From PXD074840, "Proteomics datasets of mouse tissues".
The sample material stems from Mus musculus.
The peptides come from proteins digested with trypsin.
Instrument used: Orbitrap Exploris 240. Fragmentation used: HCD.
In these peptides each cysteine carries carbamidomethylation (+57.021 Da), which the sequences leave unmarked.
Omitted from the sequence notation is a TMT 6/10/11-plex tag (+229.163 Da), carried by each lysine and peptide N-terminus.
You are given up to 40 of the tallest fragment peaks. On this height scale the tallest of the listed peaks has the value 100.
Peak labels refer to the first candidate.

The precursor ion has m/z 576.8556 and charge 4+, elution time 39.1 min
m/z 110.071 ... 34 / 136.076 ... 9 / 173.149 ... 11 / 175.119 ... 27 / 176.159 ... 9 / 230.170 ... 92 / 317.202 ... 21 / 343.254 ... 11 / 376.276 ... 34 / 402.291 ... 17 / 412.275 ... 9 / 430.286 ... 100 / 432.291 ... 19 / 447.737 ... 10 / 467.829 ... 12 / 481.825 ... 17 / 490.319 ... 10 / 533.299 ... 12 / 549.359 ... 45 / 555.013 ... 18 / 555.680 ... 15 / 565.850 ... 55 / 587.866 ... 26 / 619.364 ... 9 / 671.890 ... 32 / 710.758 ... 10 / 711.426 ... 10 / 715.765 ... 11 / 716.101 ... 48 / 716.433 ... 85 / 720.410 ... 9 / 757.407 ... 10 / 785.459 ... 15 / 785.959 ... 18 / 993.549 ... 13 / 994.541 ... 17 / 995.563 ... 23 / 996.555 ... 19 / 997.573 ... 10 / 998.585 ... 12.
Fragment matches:
m/z 136.08: imm(Y)
m/z 230.17: tag ion
m/z 343.25: b1
m/z 376.28: y1
m/z 432.29: b3 2+
m/z 481.83: b4 2+
m/z 490.32: y2
m/z 565.85: y6 2+
m/z 587.87: b6 2+
m/z 619.36: y3
m/z 671.89: y8 2+
Likeliest peptide: LYKVPDGKPENK
Conf.: 99%
Modified residues: only the fixed ones
Molecular formula: C95[13C]16H182N20[15N]4O27
Intensity explained: 33%
Bonds covered: 7 of 11
Source protein: Inorganic pyrophosphatase 2, mitochondrial (Ppa2, Q91VM9)
Species: Mus musculus
Neutral mass: 2303.393 Da
Order not shown by the fragments: Y2-K3, P5-D6, G7-P9